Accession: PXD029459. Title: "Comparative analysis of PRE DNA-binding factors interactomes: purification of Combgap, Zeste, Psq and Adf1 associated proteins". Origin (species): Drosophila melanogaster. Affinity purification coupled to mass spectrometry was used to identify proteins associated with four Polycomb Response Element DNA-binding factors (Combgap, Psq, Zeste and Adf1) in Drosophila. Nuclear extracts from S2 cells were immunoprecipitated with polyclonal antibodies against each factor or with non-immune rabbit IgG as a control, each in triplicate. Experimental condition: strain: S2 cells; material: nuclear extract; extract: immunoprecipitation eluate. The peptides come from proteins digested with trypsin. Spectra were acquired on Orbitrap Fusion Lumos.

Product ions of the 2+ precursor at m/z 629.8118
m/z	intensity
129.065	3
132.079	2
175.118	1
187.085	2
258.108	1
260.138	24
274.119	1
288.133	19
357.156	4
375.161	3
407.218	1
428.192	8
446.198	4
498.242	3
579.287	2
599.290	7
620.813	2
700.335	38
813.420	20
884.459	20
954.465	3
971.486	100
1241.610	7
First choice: TWSAITTGHER
Chance of being right: 99%
Lower-ranked matches: none found
Modified residues: none; Error: -0.9 ppm; Bonds covered: 8 of 10; Source protein: LP18708p (nocte, Q9W2U7); Taxon: Drosophila melanogaster; Observed mass: 1257.609 Da; Order not fixed by the main ion series: G8-E10
What each peak is:
175.118: y1
260.138: a2
274.119: internal-WS
288.133: b2
357.156: b3-H2O
375.161: b3
407.218: y7++
428.192: b4-H2O
446.198: b4
498.242: y4
579.287: y10++
599.290: y5
620.813: precursor-H2O++
700.335: y6
813.420: y7
884.459: y8
954.465: y9-NH3
971.486: y9